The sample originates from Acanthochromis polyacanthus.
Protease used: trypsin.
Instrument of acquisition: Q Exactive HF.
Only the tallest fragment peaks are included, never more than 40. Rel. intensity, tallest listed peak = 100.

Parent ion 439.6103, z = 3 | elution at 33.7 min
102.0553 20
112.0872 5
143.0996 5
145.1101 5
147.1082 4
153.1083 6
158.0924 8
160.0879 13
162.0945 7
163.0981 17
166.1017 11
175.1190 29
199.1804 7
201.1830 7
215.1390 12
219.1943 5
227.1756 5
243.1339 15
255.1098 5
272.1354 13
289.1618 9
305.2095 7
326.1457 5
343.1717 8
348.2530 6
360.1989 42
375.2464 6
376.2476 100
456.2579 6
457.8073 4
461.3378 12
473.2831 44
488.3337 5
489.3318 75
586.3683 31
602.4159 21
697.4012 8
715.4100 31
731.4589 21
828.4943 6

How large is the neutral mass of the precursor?
Using (m/z − 1.00728) × 3, the mass is 1315.809 Da.

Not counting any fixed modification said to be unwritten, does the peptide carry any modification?
Yes (an iTRAQ 8-plex tag on the N-terminus).

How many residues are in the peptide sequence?
Its length is 9 residues.

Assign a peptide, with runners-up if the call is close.
(+304.21)-AIIEILANR [99%]

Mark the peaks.
102.06 imm(E)
112.09 imm(R-NH3)
158.09 y1-NH3
175.12 y1
199.18 int II-CO
215.14 int IE-CO
227.18 int II
243.13 int IE
272.14 y2-NH3
289.16 y2
343.17 y3-NH3
348.25 a1
360.20 y3
376.25 b1
456.26 y4-NH3
461.34 a2
473.28 y4
489.33 b2
586.37 y5
602.42 b3
697.40 y6-H2O
715.41 y6
731.46 b4
828.49 y7

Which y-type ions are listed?
y1, y2, y3, y4, y5, y6 and y7.

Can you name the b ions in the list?
b1, b2, b3 and b4.

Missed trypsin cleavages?
No missed sites.